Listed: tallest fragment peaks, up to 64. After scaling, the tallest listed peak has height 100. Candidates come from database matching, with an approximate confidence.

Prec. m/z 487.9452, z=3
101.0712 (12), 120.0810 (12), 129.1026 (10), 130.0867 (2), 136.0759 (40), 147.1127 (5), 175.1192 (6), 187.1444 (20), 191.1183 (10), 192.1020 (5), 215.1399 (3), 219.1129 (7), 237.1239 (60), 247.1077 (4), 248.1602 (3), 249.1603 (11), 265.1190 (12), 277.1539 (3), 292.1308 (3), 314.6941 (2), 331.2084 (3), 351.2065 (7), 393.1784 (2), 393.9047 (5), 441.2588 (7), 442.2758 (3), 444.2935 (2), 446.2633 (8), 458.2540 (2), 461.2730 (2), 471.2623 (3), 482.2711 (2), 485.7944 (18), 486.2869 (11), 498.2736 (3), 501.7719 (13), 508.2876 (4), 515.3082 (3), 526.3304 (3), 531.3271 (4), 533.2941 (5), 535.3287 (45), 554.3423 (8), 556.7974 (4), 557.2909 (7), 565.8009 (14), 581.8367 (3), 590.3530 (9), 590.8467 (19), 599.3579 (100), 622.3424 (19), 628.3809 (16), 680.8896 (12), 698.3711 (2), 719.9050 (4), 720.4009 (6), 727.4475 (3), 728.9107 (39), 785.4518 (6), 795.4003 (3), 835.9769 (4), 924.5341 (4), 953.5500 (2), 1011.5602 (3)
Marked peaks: 175.1192 = y1 | 331.2084 = y3 | 444.2935 = y4 | 531.3271 = y5 | 628.3809 = y6 | 314.6941 = y6^2 | 727.4475 = y7 | 442.2758 = y8^2 | 485.7944 = y9^2 | 535.3287 = y10^2 | 599.3579 = y11^2 | 680.8896 = y12^2 | 265.1190 = b2 | 393.1784 = b3 | 953.5500 = y9-NH3 | 590.3530 = y11-H2O^2 | 590.8467 = y11-NH3^2 | 247.1077 = b2-H2O | 237.1239 = a2 | 482.2711 = precursor-NH3^3 | 292.1308 = int(YQ) | 101.0712 = immonium Q | 136.0759 = immonium Y
Peptide matches:
  TYQVSRVPSLVGR, 99%
Calculated monoisotopic mass: 1460.8100 Da | Precursor mass error: +2.6 ppm | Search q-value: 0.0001 | Protein: Methyl-coenzyme M reductase subunit alpha (mcrA, Q6LWZ5)

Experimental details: Species in the dataset: Nitratidesulfovibrio vulgaris str. Hildenborough and Methanococcus maripaludis S2. Experimental condition: treatment: monoculture; material: whole cells; medium: CCMA medium, anaerobic, 37 °C; time: stationary phase. The proteins were cleaved with trypsin. MS instrument: Orbitrap Exploris 480 | fragmentation: HCD.